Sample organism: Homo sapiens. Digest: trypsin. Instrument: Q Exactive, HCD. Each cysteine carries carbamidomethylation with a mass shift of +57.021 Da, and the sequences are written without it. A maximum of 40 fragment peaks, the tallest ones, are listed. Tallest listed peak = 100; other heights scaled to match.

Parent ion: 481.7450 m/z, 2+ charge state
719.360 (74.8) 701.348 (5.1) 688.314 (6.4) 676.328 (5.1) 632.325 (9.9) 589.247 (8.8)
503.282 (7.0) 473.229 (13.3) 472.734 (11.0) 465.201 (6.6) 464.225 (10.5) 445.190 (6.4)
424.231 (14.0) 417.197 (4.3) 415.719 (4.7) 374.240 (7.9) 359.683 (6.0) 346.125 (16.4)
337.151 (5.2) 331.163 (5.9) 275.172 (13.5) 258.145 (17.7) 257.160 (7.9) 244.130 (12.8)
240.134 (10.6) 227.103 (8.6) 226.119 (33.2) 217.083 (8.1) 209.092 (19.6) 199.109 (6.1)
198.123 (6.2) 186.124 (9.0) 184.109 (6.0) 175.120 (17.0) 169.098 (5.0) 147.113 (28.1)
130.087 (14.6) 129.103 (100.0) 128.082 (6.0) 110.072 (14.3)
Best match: DKSEEVQK (99%)
Mods: none | Chemical formula: C39H67N11O17 | Explained intensity: 73% | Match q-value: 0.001 | Order not fixed by the main ion series: none
Fragment matches:
mz,ion
147.113,y(1)+
275.172,y(2)+
374.240,y(3)+
503.282,y(4)+
632.325,y(5)+
719.360,y(6)+
424.231,y(7)++
244.130,b(2)+
331.163,b(3)+
589.247,b(5)+
688.314,b(6)+
129.103,y(1)-H2O+
130.087,y(1)-NH3+
257.160,y(2)-H2O+
258.145,y(2)-NH3+
701.348,y(6)-H2O+
415.719,y(7)-NH3++
226.119,b(2)-H2O+
227.103,b(2)-NH3+
473.229,prec-NH3++
217.083,internal SE
346.125,internal SEE